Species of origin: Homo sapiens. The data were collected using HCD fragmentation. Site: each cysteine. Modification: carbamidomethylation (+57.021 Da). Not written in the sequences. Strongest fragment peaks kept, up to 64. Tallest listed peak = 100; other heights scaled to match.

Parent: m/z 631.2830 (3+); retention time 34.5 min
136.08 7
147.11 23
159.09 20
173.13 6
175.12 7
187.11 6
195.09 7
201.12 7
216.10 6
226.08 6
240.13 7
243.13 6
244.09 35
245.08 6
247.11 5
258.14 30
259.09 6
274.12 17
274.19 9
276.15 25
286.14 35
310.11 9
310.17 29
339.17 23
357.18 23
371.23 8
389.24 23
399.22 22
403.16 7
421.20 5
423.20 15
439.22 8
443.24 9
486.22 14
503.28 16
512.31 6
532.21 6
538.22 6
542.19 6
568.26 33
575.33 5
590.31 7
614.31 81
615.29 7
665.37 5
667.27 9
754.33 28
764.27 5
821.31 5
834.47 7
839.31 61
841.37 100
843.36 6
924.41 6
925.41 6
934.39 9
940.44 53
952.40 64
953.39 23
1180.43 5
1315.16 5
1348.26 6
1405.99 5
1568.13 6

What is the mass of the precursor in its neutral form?
The calculation (m/z − 1.00728) × 3 returns 1890.827 Da.

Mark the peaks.
m/z 841.37: y6
m/z 952.40: b9
m/z 839.31: b8
m/z 940.44: y7
m/z 286.14: DGL internal
m/z 568.26: y4
m/z 310.17: y2
m/z 754.33: y5
m/z 147.11: y1
m/z 159.09: imm(W)
m/z 274.12: SW internal
m/z 423.20: b4
m/z 310.11: b3
m/z 667.27: b6
m/z 934.39: b9-H2O
m/z 439.22: y3
m/z 136.08: imm(Y)
m/z 403.16: SWE internal
m/z 195.09: b2
m/z 259.09: EE internal
m/z 538.22: b5
m/z 187.11: VS internal
m/z 245.08: N[+0.9840]E internal
m/z 532.21: SWEE internal
m/z 421.20: y3-H2O
m/z 821.31: b8-H2O
m/z 764.27: b7-H2O

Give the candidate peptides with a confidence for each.
  GHDLN[+0.9840]EDGLVSWEEYK	99%

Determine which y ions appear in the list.
y1, y2, y3, y4, y5, y6 and y7.